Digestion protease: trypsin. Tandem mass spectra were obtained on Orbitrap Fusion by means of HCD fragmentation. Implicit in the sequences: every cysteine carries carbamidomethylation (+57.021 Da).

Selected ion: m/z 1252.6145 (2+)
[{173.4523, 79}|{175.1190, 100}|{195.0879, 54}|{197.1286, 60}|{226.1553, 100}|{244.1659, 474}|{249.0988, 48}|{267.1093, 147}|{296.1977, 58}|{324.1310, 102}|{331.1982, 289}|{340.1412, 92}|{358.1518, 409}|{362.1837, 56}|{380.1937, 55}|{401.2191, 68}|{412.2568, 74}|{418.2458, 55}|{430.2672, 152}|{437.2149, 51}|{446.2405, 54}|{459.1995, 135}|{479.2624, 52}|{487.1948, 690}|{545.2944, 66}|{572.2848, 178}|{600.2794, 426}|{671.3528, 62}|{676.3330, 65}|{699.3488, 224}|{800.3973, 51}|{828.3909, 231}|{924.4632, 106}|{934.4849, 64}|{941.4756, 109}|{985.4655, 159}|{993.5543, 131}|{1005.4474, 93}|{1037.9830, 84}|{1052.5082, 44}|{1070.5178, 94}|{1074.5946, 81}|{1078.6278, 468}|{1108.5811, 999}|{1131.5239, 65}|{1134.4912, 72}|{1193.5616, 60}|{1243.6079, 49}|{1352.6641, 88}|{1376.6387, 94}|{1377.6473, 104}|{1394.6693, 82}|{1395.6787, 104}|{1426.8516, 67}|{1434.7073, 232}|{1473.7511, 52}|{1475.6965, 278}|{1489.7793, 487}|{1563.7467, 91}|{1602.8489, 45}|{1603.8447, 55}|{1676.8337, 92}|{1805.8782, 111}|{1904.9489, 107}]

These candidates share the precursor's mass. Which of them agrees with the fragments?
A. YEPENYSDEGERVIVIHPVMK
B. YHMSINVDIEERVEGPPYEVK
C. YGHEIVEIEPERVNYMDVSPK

Result: C, YGHEIVEIEPERVNYMDVSPK.

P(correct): 99%
Interpreted peaks:
m/z 244.1659: y2 +PK
m/z 331.1982: y3 +S
m/z 430.2672: y4 +V
m/z 545.2944: y5 +D
m/z 676.3330: y6 +M
m/z 1052.5082: y9 +VNY
m/z 1434.7073: y12 +PER
m/z 1563.7467: y13 +E
m/z 1676.8337: y14 +I
m/z 1805.8782: y15 +E
m/z 1904.9489: y16 +V
m/z 358.1518: b3 +YGH
m/z 487.1948: b4 +E
m/z 600.2794: b5 +I
m/z 699.3488: b6 +V
m/z 828.3909: b7 +E
m/z 941.4756: b8 +I
m/z 1070.5178: b9 +E
m/z 1037.9830: b17++
m/z 226.1553: y2-H2O
m/z 412.2568: y4-H2O
m/z 340.1412: b3-H2O
m/z 459.1995: a4
m/z 572.2848: a5
m/z 671.3528: a6
m/z 800.3973: a7
m/z 1243.6079: p-H2O++
m/z 195.0879: internal GH
m/z 249.0988: internal HE-H2O
m/z 267.1093: internal HE
m/z 324.1310: internal GHE
m/z 362.1837: internal HEI-H2O
m/z 380.1937: internal HEI
m/z 437.2149: internal GHEI
m/z 479.2624: internal HEIV